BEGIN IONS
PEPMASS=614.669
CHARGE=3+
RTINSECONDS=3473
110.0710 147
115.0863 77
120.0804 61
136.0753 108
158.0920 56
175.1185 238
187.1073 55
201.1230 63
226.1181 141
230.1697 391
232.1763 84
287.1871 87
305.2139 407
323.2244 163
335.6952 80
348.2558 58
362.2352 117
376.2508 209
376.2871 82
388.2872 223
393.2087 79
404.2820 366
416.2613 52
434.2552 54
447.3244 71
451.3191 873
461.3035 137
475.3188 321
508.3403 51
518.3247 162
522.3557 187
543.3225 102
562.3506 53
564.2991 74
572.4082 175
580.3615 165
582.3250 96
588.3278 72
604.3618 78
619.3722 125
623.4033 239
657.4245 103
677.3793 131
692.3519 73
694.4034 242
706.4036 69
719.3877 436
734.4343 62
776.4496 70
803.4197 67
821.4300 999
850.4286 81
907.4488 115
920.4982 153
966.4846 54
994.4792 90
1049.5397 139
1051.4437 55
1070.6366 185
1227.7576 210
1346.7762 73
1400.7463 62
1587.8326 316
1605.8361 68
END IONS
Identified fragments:
y1+ 451.3191
y2+ 522.3557
y3+ 623.4033
b1+ 376.2508
b2+ 475.3188
b3+ 604.3618
b4+ 719.3877
b5+ 850.4286
b6+ 907.4488
b7+ 994.4792
y4-NH3+ 734.4343
a1+ 348.2558
a2+ 447.3244
a7+ 966.4846
intact tag 305.2139
Best match: (tmtpro)-AVEDMGSPQTAK(tmtpro), probability 99%
Modified residues: a TMTpro tag on the N-terminus and a TMTpro tag on K12; Bond coverage: 10 of 11; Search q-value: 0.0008; Protein: Clustered mitochondria protein homolog (Cluh, Q5SW19); Residues: 1294-1305; Precursor neutral mass: 1840.985 Da; Order not fixed by the main ion series: P8-Q9
Probable co-eluting peptide: (tmtpro)-VGGTSDVEVNEK(tmtpro), 3+, precursor 614.67. Ions: b2+ 461.3035, b3+ 518.3247, y2+ 580.3615, b4+ 619.3722, y3+ 694.4034, b5+ 706.4036, b6+ 821.4300, b7+ 920.4982, b8+ 1049.5397

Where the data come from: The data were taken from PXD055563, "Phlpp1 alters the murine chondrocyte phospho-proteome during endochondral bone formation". The sample was prepared from Mus musculus. Protein cleavage by trypsin. The instrument in this experiment was Orbitrap Fusion Lumos.